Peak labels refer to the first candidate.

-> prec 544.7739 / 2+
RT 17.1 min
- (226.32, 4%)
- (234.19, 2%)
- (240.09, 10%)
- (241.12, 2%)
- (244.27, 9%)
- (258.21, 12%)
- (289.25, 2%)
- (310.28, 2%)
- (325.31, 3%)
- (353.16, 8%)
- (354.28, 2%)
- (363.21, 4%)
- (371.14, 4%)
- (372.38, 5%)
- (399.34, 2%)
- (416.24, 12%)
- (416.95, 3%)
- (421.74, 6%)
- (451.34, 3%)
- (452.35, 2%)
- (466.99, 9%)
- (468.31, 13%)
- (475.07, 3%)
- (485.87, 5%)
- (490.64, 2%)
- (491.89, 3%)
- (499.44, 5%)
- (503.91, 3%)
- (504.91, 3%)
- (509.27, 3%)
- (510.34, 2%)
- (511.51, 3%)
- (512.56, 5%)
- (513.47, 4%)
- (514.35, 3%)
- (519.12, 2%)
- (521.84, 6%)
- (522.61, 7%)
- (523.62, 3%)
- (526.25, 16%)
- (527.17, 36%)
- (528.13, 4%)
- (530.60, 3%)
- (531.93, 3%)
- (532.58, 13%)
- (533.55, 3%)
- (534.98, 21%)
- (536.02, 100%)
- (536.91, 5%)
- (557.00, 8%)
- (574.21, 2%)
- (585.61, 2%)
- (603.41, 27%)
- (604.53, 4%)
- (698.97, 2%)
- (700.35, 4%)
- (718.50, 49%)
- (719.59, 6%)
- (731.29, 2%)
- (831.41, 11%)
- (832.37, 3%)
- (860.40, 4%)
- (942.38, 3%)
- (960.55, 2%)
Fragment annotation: y2 +PK = 244.27 | y3 +K = 372.38 | y4 +C[+57.0215] = 532.58 | y5 +A = 603.41 | y6 +D = 718.50 | y7 +L = 831.41 | y7++ = 416.24 | y8++ +T = 466.99 | b2 +[+27.9949]-QT = 258.21 | b3 +L = 371.14 | b8 = 942.38 | y2-H2O = 226.32 | b2-H2O = 240.09 | b4-H2O = 468.31 | precursor-H2O++ = 536.02 | y4 isotope = 533.55 | y5 isotope = 604.53 | y6 isotope = 719.59 | y7 isotope = 832.37
Assignment: [+27.9949]-QTLDAC[+57.0215]KPK, fairly high
Modifications: formylation on the N-terminus and carbamidomethylation on C6; Intensity explained: 58%; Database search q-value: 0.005; Neutral mass: 1087.533 Da; Order taken from the database: none

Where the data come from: Source species: Verticillium longisporum. Recorded for this sample: strain: Vl43; material: culture supernatant (exoproteome); medium: simulated xylem medium; time: 4 days in test medium after 4 days pre-culture. Proteolysis: trypsin. Acquisition details: instrument LTQ Orbitrap Velos, fragmentation CID. Fragment masses are of low resolution, good to about 0.5 m/z.